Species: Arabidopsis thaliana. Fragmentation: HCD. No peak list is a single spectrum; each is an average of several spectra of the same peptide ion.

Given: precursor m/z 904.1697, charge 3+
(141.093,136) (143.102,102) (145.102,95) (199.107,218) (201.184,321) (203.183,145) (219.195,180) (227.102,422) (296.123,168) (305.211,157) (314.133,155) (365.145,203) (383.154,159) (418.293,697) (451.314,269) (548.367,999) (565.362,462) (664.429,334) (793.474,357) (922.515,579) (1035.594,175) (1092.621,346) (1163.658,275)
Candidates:
1. [iTRAQ8plex]-IFVEELGAPESSLLNC[Carbamidomethyl]VPK[iTRAQ8plex], probability 0.99
Mods: an iTRAQ 8-plex tag on the N-terminus, carbamidomethylation on C16 and an iTRAQ 8-plex tag on K19 | Calculated mass: 2709.4873 Da | Bond coverage: 10 of 18 | From protein: Probable phosphoglucomutase, cytoplasmic 2 (At1g70730, Q9SGC1) | Residues: 241-259 | Protein's organism: Arabidopsis thaliana
Fragment ions:
int(PE-CO)	199.107
int(PE)	227.102
int(PES-H2O)	296.123
tag ion	305.211
int(PES)	314.133
b1	418.293
y1	451.314
y2	548.367
b2	565.362
b3	664.429
b4	793.474
b5	922.515
b6	1035.594
b7	1092.621
b8	1163.658